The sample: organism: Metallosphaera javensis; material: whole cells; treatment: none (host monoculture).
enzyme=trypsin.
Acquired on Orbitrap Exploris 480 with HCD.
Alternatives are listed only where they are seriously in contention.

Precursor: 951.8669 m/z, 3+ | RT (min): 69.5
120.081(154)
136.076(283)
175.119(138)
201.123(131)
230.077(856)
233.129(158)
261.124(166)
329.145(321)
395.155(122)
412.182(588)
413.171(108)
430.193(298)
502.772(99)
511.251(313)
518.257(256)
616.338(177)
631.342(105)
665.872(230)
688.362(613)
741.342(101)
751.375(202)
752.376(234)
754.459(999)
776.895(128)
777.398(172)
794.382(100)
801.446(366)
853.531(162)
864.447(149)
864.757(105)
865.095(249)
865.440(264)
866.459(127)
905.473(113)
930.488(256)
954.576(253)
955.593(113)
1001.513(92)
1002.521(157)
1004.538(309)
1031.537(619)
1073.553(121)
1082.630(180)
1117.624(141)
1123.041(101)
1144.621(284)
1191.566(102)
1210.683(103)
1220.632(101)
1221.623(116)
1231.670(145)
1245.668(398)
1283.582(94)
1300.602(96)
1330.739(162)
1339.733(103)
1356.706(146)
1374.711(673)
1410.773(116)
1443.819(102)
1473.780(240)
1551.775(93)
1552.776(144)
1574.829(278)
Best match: FLTSKAEQVINVIAEQQTVPQIQLR, 0.99
PTMs: none; Elemental formula: C127H213N35O39; Precursor error: +1.0 ppm; Share of listed intensity explained: 29%; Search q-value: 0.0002
Interpreted peaks: 120.081 imm F | 175.119 y1 | 329.145 int AEQ | 502.772 b9++ | 616.338 b11++ | 631.342 b6-NH3 | 665.872 b12++ | 754.459 y6 | 853.531 y7 | 905.473 b8 | 954.576 y8 | 1004.538 b9 | 1082.630 y9 | 1117.624 b10 | 1210.683 y10 | 1231.670 b11 | 1330.739 b12 | 1339.733 y11 | 1410.773 y12 | 1443.819 b13